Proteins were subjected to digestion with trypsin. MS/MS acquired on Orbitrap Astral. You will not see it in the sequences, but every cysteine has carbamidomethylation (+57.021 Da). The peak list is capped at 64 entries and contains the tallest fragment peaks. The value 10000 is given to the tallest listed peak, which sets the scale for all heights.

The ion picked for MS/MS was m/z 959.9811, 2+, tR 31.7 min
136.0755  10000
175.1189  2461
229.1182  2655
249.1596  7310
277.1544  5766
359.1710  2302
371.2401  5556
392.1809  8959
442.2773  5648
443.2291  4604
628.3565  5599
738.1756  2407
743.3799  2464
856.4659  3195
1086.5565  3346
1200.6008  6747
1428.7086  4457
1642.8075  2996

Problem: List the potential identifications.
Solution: YIDVDLNETLDWAPVR [0.99]

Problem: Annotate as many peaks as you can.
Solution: 136.0755 = immonium Y, 392.1809 = b3+, 249.1596 = a2+, 1200.6008 = y10+, 277.1544 = b2+, 442.2773 = y4+, 628.3565 = y5+, 371.2401 = y3+, 1428.7086 = y12+, 1086.5565 = y9+, 856.4659 = y7+, 1642.8075 = y14+, 229.1182 = int(ID), 743.3799 = y6+, 175.1189 = y1+